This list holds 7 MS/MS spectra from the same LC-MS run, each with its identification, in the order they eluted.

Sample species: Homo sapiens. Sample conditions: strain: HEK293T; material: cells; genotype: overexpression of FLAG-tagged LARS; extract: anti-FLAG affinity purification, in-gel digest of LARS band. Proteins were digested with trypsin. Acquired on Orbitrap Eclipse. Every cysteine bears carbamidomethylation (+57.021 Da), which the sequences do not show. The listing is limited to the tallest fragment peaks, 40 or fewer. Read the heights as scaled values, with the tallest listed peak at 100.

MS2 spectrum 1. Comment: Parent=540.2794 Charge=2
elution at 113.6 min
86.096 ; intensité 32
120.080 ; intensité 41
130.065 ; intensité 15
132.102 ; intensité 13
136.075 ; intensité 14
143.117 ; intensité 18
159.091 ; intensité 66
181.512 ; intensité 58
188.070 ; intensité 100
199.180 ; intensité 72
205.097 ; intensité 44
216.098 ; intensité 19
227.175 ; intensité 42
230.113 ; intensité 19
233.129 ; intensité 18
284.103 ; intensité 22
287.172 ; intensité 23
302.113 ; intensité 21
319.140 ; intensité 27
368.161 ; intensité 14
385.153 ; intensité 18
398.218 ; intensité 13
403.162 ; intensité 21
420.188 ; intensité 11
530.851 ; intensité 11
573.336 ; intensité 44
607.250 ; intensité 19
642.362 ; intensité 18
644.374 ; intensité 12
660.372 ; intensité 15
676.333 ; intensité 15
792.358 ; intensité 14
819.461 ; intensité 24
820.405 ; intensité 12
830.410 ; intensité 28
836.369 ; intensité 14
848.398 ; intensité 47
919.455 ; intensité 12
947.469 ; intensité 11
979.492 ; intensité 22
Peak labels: y1 = 205.097, y2 = 319.140, y3 = 420.188, b2 = 227.175, b6 = 660.372, y2-NH3 = 302.113, y3-NH3 = 403.162, y5-NH3 = 607.250, b6-H2O = 642.362, a2 = 199.180, internal-TN = 216.098, internal-TQ = 230.113, L/I immonium = 86.096, F immonium = 120.080, W immonium = 159.091
Call: LLTQGFTNW
Certainty: high, 99%

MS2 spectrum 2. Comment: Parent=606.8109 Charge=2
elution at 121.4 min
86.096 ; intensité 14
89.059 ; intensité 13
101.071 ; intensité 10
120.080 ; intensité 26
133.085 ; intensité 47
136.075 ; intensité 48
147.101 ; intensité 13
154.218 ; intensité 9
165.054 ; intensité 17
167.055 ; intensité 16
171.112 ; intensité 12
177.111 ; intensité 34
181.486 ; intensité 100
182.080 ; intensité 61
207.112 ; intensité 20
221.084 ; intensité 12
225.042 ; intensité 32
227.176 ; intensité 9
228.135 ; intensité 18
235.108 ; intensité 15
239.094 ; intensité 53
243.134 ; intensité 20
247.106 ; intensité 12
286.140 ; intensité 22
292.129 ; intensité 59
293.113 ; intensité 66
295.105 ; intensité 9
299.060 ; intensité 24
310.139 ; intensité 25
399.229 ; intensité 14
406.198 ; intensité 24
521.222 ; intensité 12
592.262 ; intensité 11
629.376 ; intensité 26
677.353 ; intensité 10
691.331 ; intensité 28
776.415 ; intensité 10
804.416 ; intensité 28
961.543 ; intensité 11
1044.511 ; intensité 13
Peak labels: y1 = 182.080, y2 = 310.139, b2 = 171.112, b3 = 286.140, b4 = 399.229, b6 = 691.331, b7 = 804.416, y2-H2O = 292.129, y2-NH3 = 293.113, a7 = 776.415, internal-LYE = 406.198, internal-DLYE = 521.222, L/I immonium = 86.096, Q immonium = 101.071, Y immonium = 136.075
Call: VADLYELVQY
Certainty: high, 99%

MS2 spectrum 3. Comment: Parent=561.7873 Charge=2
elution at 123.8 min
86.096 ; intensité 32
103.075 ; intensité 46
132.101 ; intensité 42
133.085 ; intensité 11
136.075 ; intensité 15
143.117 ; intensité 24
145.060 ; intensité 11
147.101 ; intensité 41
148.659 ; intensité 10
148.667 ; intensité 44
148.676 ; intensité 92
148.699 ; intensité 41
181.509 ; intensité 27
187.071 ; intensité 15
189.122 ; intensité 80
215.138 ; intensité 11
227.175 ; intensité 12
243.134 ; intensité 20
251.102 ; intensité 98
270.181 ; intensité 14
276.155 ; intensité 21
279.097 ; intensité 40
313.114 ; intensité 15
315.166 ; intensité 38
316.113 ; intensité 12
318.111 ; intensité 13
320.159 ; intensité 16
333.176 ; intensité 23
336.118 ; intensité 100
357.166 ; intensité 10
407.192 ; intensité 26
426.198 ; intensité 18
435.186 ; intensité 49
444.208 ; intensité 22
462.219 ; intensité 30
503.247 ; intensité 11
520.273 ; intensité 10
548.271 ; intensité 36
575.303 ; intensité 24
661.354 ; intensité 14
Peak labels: y1 = 132.101, y2 = 189.122, y3 = 276.155, y4 = 333.176, y5 = 462.219, y6 = 575.303, b2 = 279.097, b3 = 336.118, b4 = 435.186, b5 = 548.271, b6 = 661.354, y4-H2O = 315.166, y5-H2O = 444.208, b3-H2O = 318.111, a2 = 251.102, a4 = 407.192, a5 = 520.273, internal-GS = 145.060, internal-EG = 187.071, internal-LE-CO = 215.138, internal-LL = 227.175, internal-LE = 243.134, internal-GVL = 270.181, internal-YGV = 320.159, L/I immonium = 86.096, Y immonium = 136.075
Call: DYGVLLEGSGL
Certainty: high, 99%

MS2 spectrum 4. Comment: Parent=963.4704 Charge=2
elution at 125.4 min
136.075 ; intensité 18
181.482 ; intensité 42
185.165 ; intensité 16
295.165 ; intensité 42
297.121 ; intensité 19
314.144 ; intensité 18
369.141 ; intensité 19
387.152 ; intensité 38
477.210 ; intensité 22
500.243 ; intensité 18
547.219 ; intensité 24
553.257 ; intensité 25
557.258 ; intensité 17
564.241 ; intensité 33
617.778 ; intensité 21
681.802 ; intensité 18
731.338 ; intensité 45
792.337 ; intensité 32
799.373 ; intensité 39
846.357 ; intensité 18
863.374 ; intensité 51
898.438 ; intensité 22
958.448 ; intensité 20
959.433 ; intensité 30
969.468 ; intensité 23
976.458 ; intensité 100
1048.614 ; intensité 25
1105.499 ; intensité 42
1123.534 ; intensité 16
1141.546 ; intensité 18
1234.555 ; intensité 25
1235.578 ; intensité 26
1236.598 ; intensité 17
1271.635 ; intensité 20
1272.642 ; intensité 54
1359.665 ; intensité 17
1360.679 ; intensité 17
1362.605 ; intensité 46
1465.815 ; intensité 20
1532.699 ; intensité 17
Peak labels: y2 = 295.165, b3 = 314.144, b4 = 477.210, b5 = 564.241, b7 = 792.337, b8 = 863.374, b9 = 976.458, b10 = 1105.499, b11 = 1234.555, b12 = 1362.605, b14 = 1532.699, b3-NH3 = 297.121, b5-NH3 = 547.219, b9-H2O = 958.448, b9-NH3 = 959.433, internal-EEQ-H2O = 369.141, internal-EEQ = 387.152, Y immonium = 136.075
Call: QGQYSPMAIEEQVAVIY
Certainty: high, 99%

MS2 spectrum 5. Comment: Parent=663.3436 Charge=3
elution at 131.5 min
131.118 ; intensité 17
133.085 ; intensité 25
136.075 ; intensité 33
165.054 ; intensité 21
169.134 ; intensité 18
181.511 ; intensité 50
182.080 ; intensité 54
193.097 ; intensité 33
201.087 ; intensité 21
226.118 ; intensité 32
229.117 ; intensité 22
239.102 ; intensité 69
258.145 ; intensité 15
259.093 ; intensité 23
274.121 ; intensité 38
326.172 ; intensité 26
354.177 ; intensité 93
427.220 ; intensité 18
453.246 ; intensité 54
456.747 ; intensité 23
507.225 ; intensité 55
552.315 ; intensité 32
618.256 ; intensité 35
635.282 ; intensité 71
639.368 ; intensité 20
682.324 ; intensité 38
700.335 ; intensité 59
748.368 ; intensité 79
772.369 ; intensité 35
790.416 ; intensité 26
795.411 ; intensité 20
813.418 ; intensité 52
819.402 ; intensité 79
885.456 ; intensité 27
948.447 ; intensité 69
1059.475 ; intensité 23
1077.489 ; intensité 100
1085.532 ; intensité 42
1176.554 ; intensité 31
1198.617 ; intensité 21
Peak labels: y1 = 182.080, y2 = 239.102, y7 = 790.416, b2 = 201.087, b7 = 772.369, b8 = 885.456, b10 = 1085.532, b11 = 1198.617, internal-PQQ = 354.177, internal-PQQV = 453.246, internal-PQQVV = 552.315, Y immonium = 136.075
Call: EALAQCVLAEIPQQVVGY
Certainty: fairly high, 90%

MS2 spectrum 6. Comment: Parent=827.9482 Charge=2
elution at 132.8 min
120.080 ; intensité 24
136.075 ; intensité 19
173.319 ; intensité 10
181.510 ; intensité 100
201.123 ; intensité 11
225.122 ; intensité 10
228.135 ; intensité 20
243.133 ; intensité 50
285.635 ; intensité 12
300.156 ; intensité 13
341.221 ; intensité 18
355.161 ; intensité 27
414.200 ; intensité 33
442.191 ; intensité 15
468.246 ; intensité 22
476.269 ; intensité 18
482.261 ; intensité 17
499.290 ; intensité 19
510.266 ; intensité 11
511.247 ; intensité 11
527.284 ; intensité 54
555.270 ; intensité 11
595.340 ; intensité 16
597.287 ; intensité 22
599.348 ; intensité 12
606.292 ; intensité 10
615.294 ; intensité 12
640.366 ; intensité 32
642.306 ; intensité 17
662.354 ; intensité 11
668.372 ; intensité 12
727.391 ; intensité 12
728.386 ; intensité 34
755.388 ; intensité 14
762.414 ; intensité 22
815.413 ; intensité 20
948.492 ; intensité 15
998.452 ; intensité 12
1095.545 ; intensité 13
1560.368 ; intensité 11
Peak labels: y6 = 728.386, y7 = 815.413, b3 = 300.156, b4 = 414.200, b5 = 527.284, b6 = 640.366, y2-H2O = 243.133, a5 = 499.290, internal-LNI = 341.221, internal-PEQ = 355.161, internal-SPEQ = 442.191, internal-PEQL = 468.246, internal-PEQLE = 597.287
Call: ADLNIILSSPEQLEL
Certainty: fairly high, 90%

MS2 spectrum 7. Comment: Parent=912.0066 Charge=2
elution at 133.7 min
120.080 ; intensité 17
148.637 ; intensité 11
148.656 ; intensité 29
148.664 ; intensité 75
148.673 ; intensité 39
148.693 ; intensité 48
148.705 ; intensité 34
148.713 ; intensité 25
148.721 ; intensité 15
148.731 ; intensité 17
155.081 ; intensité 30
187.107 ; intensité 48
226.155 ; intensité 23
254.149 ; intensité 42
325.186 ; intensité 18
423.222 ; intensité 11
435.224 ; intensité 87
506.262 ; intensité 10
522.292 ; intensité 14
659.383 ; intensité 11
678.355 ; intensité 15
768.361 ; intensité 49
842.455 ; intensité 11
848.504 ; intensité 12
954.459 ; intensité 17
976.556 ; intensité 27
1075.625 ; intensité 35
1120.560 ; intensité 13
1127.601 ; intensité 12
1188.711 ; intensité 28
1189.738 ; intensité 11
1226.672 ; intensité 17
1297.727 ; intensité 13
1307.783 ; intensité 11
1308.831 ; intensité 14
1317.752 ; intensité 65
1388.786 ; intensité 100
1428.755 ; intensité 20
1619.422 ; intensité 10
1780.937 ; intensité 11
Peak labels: y4 = 435.224, y5 = 506.262, b9 = 848.504, b10 = 976.556, b11 = 1075.625, b12 = 1188.711, b13 = 1317.752, b13++ = 659.383, b14 = 1388.786, internal-PGV = 254.149, internal-APGV = 325.186
Call: GAALATLIHQVLEAPGVY
Certainty: fairly high, 90%